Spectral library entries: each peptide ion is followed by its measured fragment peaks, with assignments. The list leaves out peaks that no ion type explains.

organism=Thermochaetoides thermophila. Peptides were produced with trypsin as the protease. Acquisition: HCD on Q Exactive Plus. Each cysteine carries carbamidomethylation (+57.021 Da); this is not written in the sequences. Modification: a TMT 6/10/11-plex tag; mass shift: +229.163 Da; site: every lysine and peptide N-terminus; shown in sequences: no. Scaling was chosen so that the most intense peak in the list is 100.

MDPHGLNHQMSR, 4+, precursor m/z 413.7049
110.071 100 imm H
175.118 10 y(1)
230.169 30 tag ion
262.150 6 y(2)
308.169 11 int. HGL
333.215 5 a(1)
361.210 8 b(1)
393.190 17 y(3)
471.730 5 y(8)++
476.236 69 b(2)
504.221 8 y(4)-NH3
521.248 15 y(4)
658.308 6 y(5)
772.355 5 y(6)
942.451 6 y(8)
Est. probability: 99%

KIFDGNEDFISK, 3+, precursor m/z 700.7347
120.080 31 imm F
230.170 58 tag ion
294.217 9 b(1)++
376.275 66 y(1)
424.293 8 b(3)++
463.306 61 y(2)
481.806 65 b(4)++
510.316 8 b(5)++
567.339 13 b(6)++
576.390 36 y(3)
631.859 27 b(7)++
680.861 8 b(8)-NH3++
689.374 100 b(8)++
694.733 23 precursor-H2O+++
695.064 47 precursor-NH3+++
723.460 36 y(4)
762.909 34 b(9)++
819.448 12 b(10)++
819.954 13 b(10)++ M+1
838.488 25 y(5)
967.533 8 y(6)
1138.590 24 y(8)
Est. probability: 99%

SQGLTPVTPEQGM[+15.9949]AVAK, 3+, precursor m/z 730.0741
169.133 5 int. PV-CO
197.128 6 int. PV
199.107 9 int. TP
205.063 5 int. GM[+15.9949]
227.102 14 int. PE
230.170 20 tag ion
276.100 4 int. GM[+15.9949]A
298.176 10 int. TPV
317.200 3 b(1)
355.160 17 int. PEQ
376.275 30 y(1)
412.181 6 int. PEQG
445.260 5 b(2)
447.312 82 y(2)
502.279 6 b(3)
546.379 40 y(3)
556.316 8 y(9)-CH4SO++
559.218 6 int. PEQGM[+15.9949]
587.372 7 a(4)
588.317 22 y(9)++
615.364 31 b(4)
617.417 36 y(4)
630.253 6 int. PEQGM[+15.9949]A
688.419 8 a(5)
698.401 13 b(5)-H2O
700.457 10 y(5)-CH4SO
716.413 100 b(5)
757.475 22 y(6)-CH4SO
764.451 5 y(5)
821.475 20 y(6)
884.540 10 a(7)
885.539 11 y(7)-CH4SO
912.534 46 b(7)
932.510 4 y(7)-NH3
949.532 7 y(7)
985.592 7 a(8)
995.569 12 b(8)-H2O
1013.580 79 b(8)
1111.630 15 y(9)-CH4SO
1175.627 11 y(9)
1239.675 11 b(10)
Est. probability: 99%

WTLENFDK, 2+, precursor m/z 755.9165
120.080 13 imm F
159.091 7 imm W
230.169 100 tag ion
376.275 80 y(1)
388.254 14 a(1)
416.248 33 b(1)
491.302 13 y(2)
517.296 24 b(2)
630.383 15 b(3)
638.371 14 y(3)
746.911 16 precursor-H2O++
752.413 28 y(4)
759.422 22 b(4)
873.466 17 b(5)
881.454 21 y(5)
994.537 22 y(6)
1020.535 8 b(6)
1095.586 48 y(7)
1135.560 44 b(7)
Est. probability: 99%

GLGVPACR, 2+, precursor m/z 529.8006
112.087 6 imm R-NH3
133.043 10 imm C(cam)
158.092 7 y(1)-NH3
169.097 4 int. PA
175.119 41 y(1)
230.170 34 tag ion
287.191 14 b(1)
318.122 20 y(2)-NH3
329.127 7 int. PAC
372.280 8 a(2)
389.159 4 y(3)-NH3
400.275 9 b(2)
457.296 31 b(3)
486.212 36 y(4)-NH3
503.239 26 y(4)
520.796 4 precursor-H2O++
556.365 100 b(4)
602.304 5 y(5)
659.327 21 y(6)
696.461 8 a(6)
724.455 30 b(6)
772.413 10 y(7)
856.487 10 a(7)
884.488 9 b(7)
Est. probability: 99%

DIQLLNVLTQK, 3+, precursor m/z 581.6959
186.123 6 int. NV-CO
187.144 2 int. LT-CO
214.118 4 int. NV
215.139 3 int. LT
228.134 11 int. LN
230.113 2 int. TQ
230.170 10 tag ion
244.157 3 y(2)-NH3++
252.670 2 y(2)++
303.194 5 y(3)++
327.202 2 int. LNV
341.217 4 int. LLN
345.196 3 b(1)
376.275 46 y(1)
458.280 9 b(2)
486.325 2 y(2)-H2O
487.306 9 y(2)-NH3
504.334 41 y(2)
558.345 2 a(3)
586.339 66 b(3)
605.381 100 y(3)
671.429 7 a(4)
682.396 3 b(4)-NH3
699.423 99 b(4)
718.465 48 y(4)
784.513 2 a(5)
799.524 2 y(5)-H2O
812.507 33 b(5)
817.534 7 y(5)
898.556 3 a(6)
913.566 2 y(6)-H2O
926.550 55 b(6)
931.577 9 y(6)
1025.619 13 b(7)
Est. probability: 99%